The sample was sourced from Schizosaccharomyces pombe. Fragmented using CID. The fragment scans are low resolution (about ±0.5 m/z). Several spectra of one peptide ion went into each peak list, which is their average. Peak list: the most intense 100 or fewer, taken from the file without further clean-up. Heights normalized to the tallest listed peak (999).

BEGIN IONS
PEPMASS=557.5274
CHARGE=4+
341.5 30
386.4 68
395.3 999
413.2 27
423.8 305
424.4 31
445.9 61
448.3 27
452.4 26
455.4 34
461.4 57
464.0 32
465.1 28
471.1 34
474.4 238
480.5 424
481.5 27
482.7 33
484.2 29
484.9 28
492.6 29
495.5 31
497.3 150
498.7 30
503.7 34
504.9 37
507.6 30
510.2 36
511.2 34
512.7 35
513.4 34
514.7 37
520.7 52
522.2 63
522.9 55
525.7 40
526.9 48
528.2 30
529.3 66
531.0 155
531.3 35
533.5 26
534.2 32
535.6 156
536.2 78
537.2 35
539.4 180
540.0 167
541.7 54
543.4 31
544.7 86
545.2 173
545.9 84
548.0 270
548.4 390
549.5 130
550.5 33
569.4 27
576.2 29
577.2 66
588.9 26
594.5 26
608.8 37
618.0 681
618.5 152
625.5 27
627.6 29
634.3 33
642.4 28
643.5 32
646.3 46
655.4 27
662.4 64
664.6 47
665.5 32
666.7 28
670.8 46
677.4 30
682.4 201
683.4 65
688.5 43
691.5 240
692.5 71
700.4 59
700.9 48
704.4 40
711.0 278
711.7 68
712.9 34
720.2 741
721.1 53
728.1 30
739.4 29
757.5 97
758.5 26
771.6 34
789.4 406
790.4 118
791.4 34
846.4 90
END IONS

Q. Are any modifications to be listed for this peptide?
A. No, none to report.

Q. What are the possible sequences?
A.
  SHSQEIKPIVDFGPDEETAK (confidence 0.99)

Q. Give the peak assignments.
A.
395.3 y7^2
720.2 b13^2
618.0 b11^2
480.5 b13^3
789.4 y7
423.8 y8^2
711.0 b13-H2O^2
691.5 b12^2
682.4 b6
497.3 y9^2
790.4 y7+i
846.4 y8
683.4 b6+i
448.3 y4

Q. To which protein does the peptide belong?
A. TATA-binding protein-associated factor mot1 (mot1, O43065), residues 142 to 161.

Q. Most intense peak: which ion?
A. m/z 395.3 is labelled y7^2, which refers to the last 7 residues (PDEETAK), charge 2+.

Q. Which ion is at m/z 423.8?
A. That's y8^2 at m/z 423.8, in other words the last 8 residues (GPDEETAK), charge 2+.

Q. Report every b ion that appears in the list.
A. b6, b11, b12 and b13.